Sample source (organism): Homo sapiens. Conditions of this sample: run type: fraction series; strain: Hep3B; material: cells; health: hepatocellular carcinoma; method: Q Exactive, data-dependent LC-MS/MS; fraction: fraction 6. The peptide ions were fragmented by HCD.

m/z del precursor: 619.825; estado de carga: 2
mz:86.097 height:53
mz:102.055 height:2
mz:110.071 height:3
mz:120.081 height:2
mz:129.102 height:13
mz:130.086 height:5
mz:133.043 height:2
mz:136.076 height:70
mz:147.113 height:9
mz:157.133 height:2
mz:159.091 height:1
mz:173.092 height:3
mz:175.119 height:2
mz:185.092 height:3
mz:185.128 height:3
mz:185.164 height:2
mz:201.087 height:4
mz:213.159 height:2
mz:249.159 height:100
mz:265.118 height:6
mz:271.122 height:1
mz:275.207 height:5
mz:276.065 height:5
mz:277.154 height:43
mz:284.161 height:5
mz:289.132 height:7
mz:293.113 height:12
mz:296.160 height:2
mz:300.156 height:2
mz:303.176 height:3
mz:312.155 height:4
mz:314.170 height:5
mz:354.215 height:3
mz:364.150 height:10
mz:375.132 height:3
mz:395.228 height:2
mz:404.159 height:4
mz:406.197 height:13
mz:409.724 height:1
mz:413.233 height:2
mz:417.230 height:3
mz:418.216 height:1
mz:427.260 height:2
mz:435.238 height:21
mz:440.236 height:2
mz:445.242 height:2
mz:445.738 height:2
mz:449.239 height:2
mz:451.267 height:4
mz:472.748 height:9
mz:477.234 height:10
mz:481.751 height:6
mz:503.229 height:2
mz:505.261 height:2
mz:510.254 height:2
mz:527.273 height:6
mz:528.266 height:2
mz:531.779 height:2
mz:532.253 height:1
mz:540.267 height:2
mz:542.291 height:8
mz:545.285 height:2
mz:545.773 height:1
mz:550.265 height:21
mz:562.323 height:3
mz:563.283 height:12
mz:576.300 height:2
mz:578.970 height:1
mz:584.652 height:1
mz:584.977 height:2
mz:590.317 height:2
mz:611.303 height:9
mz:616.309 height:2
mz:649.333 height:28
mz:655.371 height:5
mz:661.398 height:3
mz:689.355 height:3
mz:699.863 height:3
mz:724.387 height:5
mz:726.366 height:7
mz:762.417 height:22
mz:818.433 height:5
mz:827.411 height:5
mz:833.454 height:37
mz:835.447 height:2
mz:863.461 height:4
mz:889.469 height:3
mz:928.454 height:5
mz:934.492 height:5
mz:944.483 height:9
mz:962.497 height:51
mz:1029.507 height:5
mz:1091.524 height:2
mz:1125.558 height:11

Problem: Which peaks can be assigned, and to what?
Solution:
147.113 y1 +K
275.207 y2 +K
435.238 y3 +C[Carbamidomethyl]
550.265 y4 +D
649.333 y5 +V
762.417 y6 +L
833.454 y7 +A
417.230 y7^2
962.497 y8 +E
481.751 y8^2
1125.558 y9 +Y
563.283 y9^2
277.154 b2 +LY
406.197 b3 +E
477.234 b4 +A
590.317 b5 +L
129.102 y1-H2O
130.086 y1-NH3
418.216 y3-NH3
532.253 y4-H2O
944.483 y8-H2O
472.748 y8-H2O^2
249.159 a2
449.239 a4
562.323 a5
157.133 AL-CO internal
173.092 EA-CO internal
185.128 AL internal
185.164 LV-CO internal
201.087 EA internal
213.159 LV internal
265.118 YE-CO internal
276.065 DC[Carbamidomethyl] internal
289.132 C[Carbamidomethyl]K internal
293.113 YE internal
296.160 EAL-H2O internal
314.170 EAL internal
364.150 YEA internal
375.132 VDC[Carbamidomethyl] internal
404.159 DC[Carbamidomethyl]K internal
503.229 VDC[Carbamidomethyl]K internal
86.097 imm. L/I
102.055 imm. E
133.043 imm. C(cam)
136.076 imm. Y

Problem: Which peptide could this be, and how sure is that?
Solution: LYEALVDC[Carbamidomethyl]KK 0.99

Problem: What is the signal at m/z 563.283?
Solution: For m/z 563.283, the assignment is y9^2: the last 9 residues (YEALVDCKK), charge 2+.

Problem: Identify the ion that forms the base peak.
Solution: For m/z 249.159, the assignment is a2: the first 2 residues (LY), charge 1+, minus CO.

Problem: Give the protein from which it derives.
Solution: Eukaryotic translation initiation factor 3 subunit M (EIF3M, Q7L2H7), residues 168 to 177.

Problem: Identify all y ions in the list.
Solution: y1, y2, y3, y4, y5, y6, y7, y8 and y9.